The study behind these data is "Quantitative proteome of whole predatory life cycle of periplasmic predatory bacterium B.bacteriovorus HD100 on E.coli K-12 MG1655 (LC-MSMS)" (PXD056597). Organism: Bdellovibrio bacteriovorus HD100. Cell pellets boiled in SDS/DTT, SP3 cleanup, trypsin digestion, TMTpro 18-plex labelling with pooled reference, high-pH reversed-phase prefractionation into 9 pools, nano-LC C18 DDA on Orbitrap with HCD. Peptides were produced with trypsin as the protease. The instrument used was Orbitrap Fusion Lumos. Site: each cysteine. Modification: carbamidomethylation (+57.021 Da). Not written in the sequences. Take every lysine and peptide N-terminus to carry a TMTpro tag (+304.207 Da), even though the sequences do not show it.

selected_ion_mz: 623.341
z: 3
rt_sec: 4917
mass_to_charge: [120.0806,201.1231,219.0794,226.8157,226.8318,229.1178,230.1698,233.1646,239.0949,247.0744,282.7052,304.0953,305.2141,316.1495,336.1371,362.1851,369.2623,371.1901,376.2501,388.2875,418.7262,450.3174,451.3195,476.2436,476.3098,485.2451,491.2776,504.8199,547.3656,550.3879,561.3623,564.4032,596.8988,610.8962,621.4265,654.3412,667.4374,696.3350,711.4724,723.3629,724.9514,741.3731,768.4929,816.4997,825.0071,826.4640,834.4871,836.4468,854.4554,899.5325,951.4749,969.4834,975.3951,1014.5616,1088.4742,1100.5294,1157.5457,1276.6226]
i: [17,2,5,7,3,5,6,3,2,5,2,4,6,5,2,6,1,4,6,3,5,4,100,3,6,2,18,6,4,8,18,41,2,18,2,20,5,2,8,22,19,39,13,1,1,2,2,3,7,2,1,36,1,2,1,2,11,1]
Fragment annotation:
y1 +K 451.3195
y2 +I 564.4032
y2^2 282.7052
y3 +F 711.4724
y4 +G 768.4929
y5 +M 899.5325
y6 +D 1014.5616
b1 +A 376.2501
b2 +D 491.2776
b3 +Y 654.3412
b4 +S 741.3731
b5 +I 854.4554
b6 +D 969.4834
b7 +M 1100.5294
b8 +G 1157.5457
b4-H2O 723.3629
b5-H2O 836.4468
b6-H2O 951.4749
a5 826.4640
int SI 201.1231
int DM-CO 219.0794
int ID 229.1178
int DM 247.0744
int DMG 304.0953
int SID 316.1495
int MGF 336.1371
imm(F) 120.0806
whole tag 305.2141
Putative peptide: ADYSIDMGFIK
Confidence in the match: 0.99
Not ruled out: none in contention
Chemical formula: C73[13C]14H136N14[15N]4O24S; Monoisotopic mass: 1867.0047 Da; Share of listed intensity explained: 73%; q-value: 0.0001; Protein match: DUF3108 domain-containing protein (Bd0042, Q6MRN3); Location: 52-62; Residues the ladder does not order: none